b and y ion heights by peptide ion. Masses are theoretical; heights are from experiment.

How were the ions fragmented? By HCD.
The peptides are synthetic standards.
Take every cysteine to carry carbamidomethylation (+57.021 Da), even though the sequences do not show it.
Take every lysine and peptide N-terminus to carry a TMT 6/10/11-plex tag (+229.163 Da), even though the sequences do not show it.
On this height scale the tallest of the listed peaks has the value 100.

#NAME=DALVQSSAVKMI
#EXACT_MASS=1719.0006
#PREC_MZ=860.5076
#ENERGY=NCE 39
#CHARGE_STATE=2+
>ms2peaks
    132.10 ... 2 [y_1+]
    345.20 ... 79 [b_1+]
    416.23 ... 86 [b_2+]
    529.32 ... 100 [b_3+]
    620.40 ... 42 [y_3+]
    628.39 ... 49 [b_4+]
    719.47 ... 16 [y_4+]
    729.44 ... 31 [b_10++]
    756.45 ... 27 [b_5+]
    790.51 ... 8 [y_5+]
    794.96 ... 6 [b_11++]
    843.48 ... 10 [b_6+]
    877.54 ... 13 [y_6+]
    930.51 ... 12 [b_7+]
    964.57 ... 20 [y_7+]
    1001.55 ... 17 [b_8+]
    1092.63 ... 17 [y_8+]
    1100.61 ... 14 [b_9+]
    1191.70 ... 8 [y_9+]
    1304.78 ... 4 [y_10+]
    1375.82 ... 4 [y_11+]

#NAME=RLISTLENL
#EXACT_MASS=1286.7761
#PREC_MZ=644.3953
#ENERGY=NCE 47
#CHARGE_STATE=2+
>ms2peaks
    132.10 ... 33 [y_1+]
    246.14 ... 18 [y_2+]
    350.24 ... 46 [b_4++]
    386.27 ... 100 [b_1+]
    400.76 ... 99 [b_5++]
    457.31 ... 48 [b_6++]
    499.36 ... 25 [b_2+]
    521.83 ... 41 [b_7++]
    578.85 ... 8 [b_8++]
    612.44 ... 17 [b_3+]
    699.47 ... 23 [b_4+]
    800.52 ... 52 [b_5+]
    913.60 ... 16 [b_6+]
    1042.65 ... 15 [b_7+]
    1156.69 ... 2 [b_8+]

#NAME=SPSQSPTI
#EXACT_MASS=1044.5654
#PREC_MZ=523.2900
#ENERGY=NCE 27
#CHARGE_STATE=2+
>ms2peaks
    132.10 ... 4 [y_1+]
    233.15 ... 8 [y_2+]
    317.20 ... 4 [b_1+]
    330.20 ... 54 [y_3+]
    417.23 ... 9 [y_4+]
    501.29 ... 5 [b_3+]
    629.35 ... 29 [b_4+]
    716.38 ... 100 [b_5+]
    914.48 ... 9 [b_7+]

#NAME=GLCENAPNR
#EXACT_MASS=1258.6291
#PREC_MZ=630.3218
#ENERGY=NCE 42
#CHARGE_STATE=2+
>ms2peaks
    175.12 ... 98 [y_1+]
    229.13 ... 15 [y_4++]
    287.19 ... 32 [b_1+]
    386.21 ... 35 [y_3+]
    400.28 ... 38 [b_2+]
    457.25 ... 25 [y_4+]
    560.31 ... 43 [b_3+]
    571.29 ... 40 [y_5+]
    689.35 ... 56 [b_4+]
    700.34 ... 8 [y_6+]
    803.39 ... 100 [b_5+]
    860.37 ... 21 [y_7+]
    874.43 ... 47 [b_6+]

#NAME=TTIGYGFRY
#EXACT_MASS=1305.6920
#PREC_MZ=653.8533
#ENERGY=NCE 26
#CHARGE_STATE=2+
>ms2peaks
    182.08 ... 9 [y_1+]
    331.22 ... 28 [b_1+]
    338.18 ... 3 [y_2+]
    432.27 ... 22 [b_2+]
    485.25 ... 2 [y_3+]
    542.27 ... 5 [y_4+]
    545.35 ... 30 [b_3+]
    563.32 ... 100 [b_8++]
    602.37 ... 28 [b_4+]
    705.34 ... 5 [y_5+]
    762.36 ... 26 [y_6+]
    765.43 ... 28 [b_5+]
    822.46 ... 36 [b_6+]
    875.44 ... 14 [y_7+]
    969.52 ... 21 [b_7+]
    976.49 ... 26 [y_8+]

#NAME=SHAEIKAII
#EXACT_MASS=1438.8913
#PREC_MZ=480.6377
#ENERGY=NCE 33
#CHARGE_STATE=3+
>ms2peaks
    132.10 ... 8 [y_1+]
    227.63 ... 26 [b_2++]
    245.19 ... 8 [y_2+]
    263.15 ... 32 [b_3++]
    327.67 ... 100 [b_4++]
    384.22 ... 21 [b_5++]
    454.26 ... 39 [b_2+]
    525.30 ... 8 [b_3+]
    562.36 ... 3 [y_8++]
    562.85 ... 39 [b_6++]
    598.36 ... 58 [b_7++]
    654.34 ... 24 [b_4+]
    654.91 ... 11 [b_8++]
    673.48 ... 18 [y_4+]
    786.57 ... 8 [y_5+]